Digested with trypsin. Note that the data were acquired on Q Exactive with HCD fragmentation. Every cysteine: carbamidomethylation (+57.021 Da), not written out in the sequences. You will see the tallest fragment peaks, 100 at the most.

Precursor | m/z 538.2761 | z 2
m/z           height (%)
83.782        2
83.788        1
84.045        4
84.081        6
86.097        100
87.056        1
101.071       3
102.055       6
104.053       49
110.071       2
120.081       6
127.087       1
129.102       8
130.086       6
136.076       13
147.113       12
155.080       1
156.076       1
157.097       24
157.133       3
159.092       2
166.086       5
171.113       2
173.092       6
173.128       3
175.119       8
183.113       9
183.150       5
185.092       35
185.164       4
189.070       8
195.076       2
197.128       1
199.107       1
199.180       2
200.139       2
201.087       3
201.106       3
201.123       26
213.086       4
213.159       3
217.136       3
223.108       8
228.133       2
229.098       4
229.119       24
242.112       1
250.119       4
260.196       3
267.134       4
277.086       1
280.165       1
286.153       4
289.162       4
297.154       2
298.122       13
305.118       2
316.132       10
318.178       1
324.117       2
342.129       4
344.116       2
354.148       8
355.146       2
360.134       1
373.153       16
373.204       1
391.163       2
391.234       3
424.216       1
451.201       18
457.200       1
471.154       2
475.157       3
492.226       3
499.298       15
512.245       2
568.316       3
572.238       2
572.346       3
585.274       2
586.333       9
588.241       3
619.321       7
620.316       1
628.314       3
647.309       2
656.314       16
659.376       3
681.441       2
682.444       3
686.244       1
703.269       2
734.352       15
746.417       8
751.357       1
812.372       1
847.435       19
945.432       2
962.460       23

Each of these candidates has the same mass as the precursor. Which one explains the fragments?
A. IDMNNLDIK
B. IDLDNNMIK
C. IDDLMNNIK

Answer: B

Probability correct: 99%
Peaks accounted for: K-17 immonium 84.081, L/I immonium 86.097, N immonium 87.056, M immonium 104.053, y_1-18 129.102, y_1-17 130.086, y_1 147.113, a_2 201.123, b_2 229.119, y_2 260.196, internal NNM 360.134, y_3 391.234, y_7^2+ 424.216, internal LDNN 457.200, internal DNNM 475.157, y_5 619.321, y_6 734.352, y_7 847.435, y_8-17 945.432, y_8 962.460